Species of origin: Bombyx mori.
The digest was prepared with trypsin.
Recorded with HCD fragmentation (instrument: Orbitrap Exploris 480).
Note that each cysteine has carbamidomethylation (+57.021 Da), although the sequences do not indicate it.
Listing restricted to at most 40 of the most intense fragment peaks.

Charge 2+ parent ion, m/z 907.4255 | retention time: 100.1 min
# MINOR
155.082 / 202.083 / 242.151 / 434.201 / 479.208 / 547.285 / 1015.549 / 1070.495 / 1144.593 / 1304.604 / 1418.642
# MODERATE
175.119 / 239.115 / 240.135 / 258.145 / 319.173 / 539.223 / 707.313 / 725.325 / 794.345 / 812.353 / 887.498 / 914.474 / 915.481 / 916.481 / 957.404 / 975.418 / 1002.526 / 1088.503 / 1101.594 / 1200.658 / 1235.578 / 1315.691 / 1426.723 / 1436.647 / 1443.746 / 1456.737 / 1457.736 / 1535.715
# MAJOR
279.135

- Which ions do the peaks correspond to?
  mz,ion
279.135,y2+
239.115,b2+
539.223,b5+
725.325,b7+
812.353,b8+
975.418,b9+
1088.503,b10+
1235.578,b11+
1436.647,b13+
1535.715,b14+
707.313,b7-H2O+
794.345,b8-H2O+
957.404,b9-H2O+
479.208,b9-H2O++
1070.495,b10-H2O+
1304.604,b12-H2O+
1418.642,b13-H2O+
202.083,internal SN

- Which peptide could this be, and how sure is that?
  THNGESVSYLFSNVPY
Posterior probability: 99%
Also possible: none

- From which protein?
  Ribose-phosphate pyrophosphokinase 2 (692963, Q2F5M9), residues 303 to 318.

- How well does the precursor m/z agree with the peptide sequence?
  Calculated m/z: 907.4232; error: +2.5 ppm.

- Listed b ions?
  b2, b5, b7, b8, b9, b10, b11, b13 and b14.

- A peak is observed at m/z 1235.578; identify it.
  Ion: b11+. m/z: 1235.578. Corresponds to the first 11 residues (THNGESVSYLF), charge 1+.